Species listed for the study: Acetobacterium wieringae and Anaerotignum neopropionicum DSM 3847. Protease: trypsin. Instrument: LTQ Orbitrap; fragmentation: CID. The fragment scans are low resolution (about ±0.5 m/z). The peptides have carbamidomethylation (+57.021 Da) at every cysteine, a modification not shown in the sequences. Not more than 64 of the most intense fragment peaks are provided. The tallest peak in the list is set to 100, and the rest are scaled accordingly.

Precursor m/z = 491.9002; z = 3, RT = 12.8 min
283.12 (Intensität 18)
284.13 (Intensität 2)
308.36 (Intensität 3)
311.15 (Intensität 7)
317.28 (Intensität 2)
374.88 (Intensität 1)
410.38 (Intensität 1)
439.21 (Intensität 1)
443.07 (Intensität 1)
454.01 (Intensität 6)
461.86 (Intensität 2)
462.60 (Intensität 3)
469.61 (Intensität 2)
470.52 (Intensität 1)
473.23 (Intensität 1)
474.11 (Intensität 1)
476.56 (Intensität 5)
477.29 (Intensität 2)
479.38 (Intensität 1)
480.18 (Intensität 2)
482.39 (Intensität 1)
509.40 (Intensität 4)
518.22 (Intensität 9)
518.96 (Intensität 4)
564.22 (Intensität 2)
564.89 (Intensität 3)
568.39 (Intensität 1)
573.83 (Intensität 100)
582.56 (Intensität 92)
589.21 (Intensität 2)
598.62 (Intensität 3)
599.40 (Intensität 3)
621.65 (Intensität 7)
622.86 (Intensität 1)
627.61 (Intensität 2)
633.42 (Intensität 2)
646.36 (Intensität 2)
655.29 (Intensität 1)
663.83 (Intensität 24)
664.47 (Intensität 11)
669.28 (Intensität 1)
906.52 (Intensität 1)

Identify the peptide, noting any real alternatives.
{"FYQESADEQTKK": "99%"}

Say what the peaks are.
283.12 a2 | 311.15 b2 | 317.28 y5^2 | 454.01 y8^2 | 509.40 y9-H2O^2 | 518.22 y9^2 | 582.56 y10^2 | 663.83 y11^2 | 664.47 b11^2

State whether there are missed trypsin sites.
1 (after K11).